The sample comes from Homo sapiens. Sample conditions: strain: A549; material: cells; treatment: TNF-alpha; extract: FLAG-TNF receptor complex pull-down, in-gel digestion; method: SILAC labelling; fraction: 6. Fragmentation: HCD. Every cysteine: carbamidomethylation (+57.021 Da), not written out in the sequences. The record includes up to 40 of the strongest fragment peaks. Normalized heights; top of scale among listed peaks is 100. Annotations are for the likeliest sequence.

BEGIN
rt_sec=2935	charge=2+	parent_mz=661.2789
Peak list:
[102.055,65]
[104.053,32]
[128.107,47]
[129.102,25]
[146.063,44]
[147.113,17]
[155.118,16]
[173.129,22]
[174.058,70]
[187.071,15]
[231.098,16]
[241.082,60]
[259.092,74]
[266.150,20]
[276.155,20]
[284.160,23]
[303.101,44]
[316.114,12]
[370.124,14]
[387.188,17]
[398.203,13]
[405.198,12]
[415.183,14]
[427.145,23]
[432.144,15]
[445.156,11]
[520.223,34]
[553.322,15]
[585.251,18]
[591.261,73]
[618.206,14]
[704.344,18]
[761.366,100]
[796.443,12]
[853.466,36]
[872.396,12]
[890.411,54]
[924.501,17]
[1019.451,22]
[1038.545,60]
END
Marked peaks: 147.113 -> y1 +K; 276.155 -> y2 +E; 405.198 -> y3 +E; 520.223 -> y4 +D; 591.261 -> y5 +A; 704.344 -> y6 +L; 761.366 -> y7 +G; 890.411 -> y8 +E; 1019.451 -> y9 +E; 174.058 -> b1 +[Acetyl]-M; 303.101 -> b2 +E; 432.144 -> b3 +E; 618.206 -> b5 +EG; 129.102 -> y1-18; 387.188 -> y3-18; 872.396 -> y8-18; 146.063 -> a1; 187.071 -> internal EG; 231.098 -> internal EE-28; 241.082 -> internal EE-18; 259.092 -> internal EE; 316.114 -> internal EEG; 445.156 -> internal EEEG; 102.055 -> immonium E; 104.053 -> immonium M
Possible sequences:
#1 [Acetyl]-MEEEGLADEEK | 99%
Elemental formula: C53H84N12O25S
Precursor mass error: +3.1 ppm
Intensity explained: 71%
Cleavages seen: 10 of 10
Source protein: Serine/threonine-protein kinase 38-like (STK38L, Q9Y2H1)
Residues: 53-63